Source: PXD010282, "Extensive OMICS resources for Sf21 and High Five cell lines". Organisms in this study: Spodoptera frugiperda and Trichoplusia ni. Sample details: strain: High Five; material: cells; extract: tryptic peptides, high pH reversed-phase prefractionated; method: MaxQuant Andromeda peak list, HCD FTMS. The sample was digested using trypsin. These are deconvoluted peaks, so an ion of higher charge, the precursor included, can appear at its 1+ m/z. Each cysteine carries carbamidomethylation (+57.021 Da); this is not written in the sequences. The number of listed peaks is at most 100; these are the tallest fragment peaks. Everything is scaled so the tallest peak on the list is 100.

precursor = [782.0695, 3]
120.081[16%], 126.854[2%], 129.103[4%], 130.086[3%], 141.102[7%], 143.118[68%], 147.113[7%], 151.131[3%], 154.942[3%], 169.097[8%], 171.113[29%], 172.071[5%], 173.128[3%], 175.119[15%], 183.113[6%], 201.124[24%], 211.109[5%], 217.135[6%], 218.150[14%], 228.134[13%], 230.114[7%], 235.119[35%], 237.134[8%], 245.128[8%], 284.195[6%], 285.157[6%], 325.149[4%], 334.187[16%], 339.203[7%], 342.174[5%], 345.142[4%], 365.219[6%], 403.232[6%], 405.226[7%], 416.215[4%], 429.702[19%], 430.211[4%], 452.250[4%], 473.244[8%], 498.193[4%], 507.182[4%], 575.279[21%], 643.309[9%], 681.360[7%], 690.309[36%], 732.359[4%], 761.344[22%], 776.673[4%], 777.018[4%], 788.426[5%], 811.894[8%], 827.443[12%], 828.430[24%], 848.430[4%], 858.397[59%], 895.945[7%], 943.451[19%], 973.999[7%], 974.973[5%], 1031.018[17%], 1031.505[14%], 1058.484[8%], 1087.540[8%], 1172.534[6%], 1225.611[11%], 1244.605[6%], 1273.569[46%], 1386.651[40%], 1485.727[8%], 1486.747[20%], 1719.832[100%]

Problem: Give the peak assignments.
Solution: y(15) 1719.832, a(2) 143.118, y(11) 1273.569, y(12) 1386.651, int. PH 235.119, b(2) 171.113, y(7) 828.430, y(2)-NH3 201.124, y(8) 943.451, y(19) 2+ 1031.018, immonium F 120.081, int. PHV 334.187, y(2) 218.150, int. LN 228.134, y(20) 2+ 1087.540, y(13) 1485.727, y(9) 1058.484, y(14) 2+ 811.894, int. AP 169.097, int. HV 237.134, int. TQ 230.114, y(1) 147.113, int. VAPH 405.226, y(18) 2+ 973.999, int. AP-CO 141.102, y(6) 681.360, y(16) 2+ 895.945, y(3) 2+ 183.113, int. LNG 285.157, y(3) 365.219, y(10) 1172.534, b(3) 284.195, int. NG 172.071, y(1)-H2O 129.103, y(4) 452.250, y(1)-NH3 130.086

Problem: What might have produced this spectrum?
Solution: GILNGVAPHVITNDDFTQSFAK (prob. 99%)

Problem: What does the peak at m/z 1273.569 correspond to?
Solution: m/z 1273.569 is due to y(11), that is, the last 11 residues (TNDDFTQSFAK), charge 1+.